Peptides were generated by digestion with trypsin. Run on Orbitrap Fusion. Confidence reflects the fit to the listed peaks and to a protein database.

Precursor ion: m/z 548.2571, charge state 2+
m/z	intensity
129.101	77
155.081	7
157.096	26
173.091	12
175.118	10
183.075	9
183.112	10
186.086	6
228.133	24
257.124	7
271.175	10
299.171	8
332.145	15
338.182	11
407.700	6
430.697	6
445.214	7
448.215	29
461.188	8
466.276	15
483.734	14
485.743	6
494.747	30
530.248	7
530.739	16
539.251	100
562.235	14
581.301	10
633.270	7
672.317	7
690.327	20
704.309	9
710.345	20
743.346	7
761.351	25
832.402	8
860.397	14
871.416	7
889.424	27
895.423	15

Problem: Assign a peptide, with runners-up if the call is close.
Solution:
#1 EAGQEDKYR 99%

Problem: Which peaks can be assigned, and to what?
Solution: 173.091 a2 | 175.118 y1 | 183.075 b2-18 | 257.124 internal AGQ | 338.182 y2 | 448.215 y7(2+) | 466.276 y3 | 483.734 y8(2+) | 539.251 precursor-18(2+) | 581.301 y4 | 710.345 y5 | 895.423 y7

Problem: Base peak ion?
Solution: That's precursor-18(2+) at m/z 539.251, in other words the whole peptide after loss of water.

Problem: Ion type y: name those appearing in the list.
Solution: y1, y2, y3, y4, y5, y7 and y8.